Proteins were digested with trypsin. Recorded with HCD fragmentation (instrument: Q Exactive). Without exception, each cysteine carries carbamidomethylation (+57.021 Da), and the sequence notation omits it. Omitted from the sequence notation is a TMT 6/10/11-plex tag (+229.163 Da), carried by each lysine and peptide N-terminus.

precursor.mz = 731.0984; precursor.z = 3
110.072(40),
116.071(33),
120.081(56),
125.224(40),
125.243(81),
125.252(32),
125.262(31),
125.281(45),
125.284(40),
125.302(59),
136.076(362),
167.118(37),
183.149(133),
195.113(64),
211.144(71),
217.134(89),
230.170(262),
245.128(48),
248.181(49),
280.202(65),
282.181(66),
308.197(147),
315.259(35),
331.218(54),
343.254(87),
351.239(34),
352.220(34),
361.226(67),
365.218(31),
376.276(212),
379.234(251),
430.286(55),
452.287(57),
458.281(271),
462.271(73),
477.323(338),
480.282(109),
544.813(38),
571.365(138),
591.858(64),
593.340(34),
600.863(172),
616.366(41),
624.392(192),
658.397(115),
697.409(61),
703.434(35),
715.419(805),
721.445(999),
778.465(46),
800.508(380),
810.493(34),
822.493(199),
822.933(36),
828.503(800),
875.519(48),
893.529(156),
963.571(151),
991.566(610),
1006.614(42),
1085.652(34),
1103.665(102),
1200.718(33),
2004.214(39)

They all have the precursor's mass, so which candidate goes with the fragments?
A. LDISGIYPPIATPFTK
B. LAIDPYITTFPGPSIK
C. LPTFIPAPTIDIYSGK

LDISGIYPPIATPFTK, labeled A.

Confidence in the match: secure, 99%
Fragment ions: y1 376.276, y2 477.323, y3 624.392, y4 721.445, y4(2+) 361.226, y5 822.493, y6 893.529, y7 1006.614, y8 1103.665, y9 1200.718, y9(2+) 600.863, b1 343.254, b2 458.281, b3 571.365, b4 658.397, b5 715.419, b6 828.503, b7 991.566, y4-18 703.434, y4-18(2+) 352.220, y6-18 875.519, y8-18 1085.652, y9-18(2+) 591.858, b5-18 697.409, b6-18 810.493, a1 315.259, a2 430.286, a6 800.508, a7 963.571, internal-PP-28 167.118, internal-PI-28 183.149, internal-PP 195.113, internal-PI 211.144, internal-PF-28 217.134, internal-PF 245.128, internal-PIA 282.181, internal-PPI 308.197, internal-PPIA 379.234, internal-PPIAT 480.282, imm. F 120.081, imm. Y 136.076, intact tag 230.170